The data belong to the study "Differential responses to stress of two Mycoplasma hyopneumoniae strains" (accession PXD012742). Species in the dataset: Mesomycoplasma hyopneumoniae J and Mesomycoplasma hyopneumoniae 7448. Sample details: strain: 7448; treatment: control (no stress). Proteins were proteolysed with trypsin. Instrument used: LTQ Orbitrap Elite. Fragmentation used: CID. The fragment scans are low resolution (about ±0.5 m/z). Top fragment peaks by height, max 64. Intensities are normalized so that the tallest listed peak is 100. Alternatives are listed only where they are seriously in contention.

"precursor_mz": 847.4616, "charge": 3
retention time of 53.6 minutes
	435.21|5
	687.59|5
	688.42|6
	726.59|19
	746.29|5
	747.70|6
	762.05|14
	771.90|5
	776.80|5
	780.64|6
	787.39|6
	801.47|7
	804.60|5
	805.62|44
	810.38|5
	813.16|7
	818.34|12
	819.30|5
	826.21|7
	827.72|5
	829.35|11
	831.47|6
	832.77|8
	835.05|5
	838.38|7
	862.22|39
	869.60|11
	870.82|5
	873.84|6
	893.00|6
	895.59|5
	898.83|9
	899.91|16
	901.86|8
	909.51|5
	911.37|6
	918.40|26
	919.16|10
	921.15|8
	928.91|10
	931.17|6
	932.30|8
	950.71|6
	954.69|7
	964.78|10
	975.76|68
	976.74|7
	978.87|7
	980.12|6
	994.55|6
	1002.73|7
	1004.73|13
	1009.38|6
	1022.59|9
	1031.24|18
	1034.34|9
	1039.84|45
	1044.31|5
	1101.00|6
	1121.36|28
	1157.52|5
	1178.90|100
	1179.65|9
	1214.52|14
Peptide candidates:
1) LADYQNLLSAGISDTKIFSELNK | 90%
Modifications: none; Elemental formula: C113H182N28O38; Calculated monoisotopic mass: 2539.3170 Da; Precursor mass error: +18.1 ppm; Matched intensity: 53%; Cleavages seen: 10 of 22; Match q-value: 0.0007; Protein: Putative adhesin like-protein P146 (MHJ_0663, Q4A925); Residues the ladder does not order: G11-K23
Assignments:
mz,ion
726.59,y13++
762.05,y14++
801.47,b7-NH3
805.62,y15++
818.34,b7
819.30,b7 isotope
862.22,y16++
918.40,y17++
975.76,y18++
1039.84,y19++
1121.36,y20++
1178.90,y21++
1214.52,y22++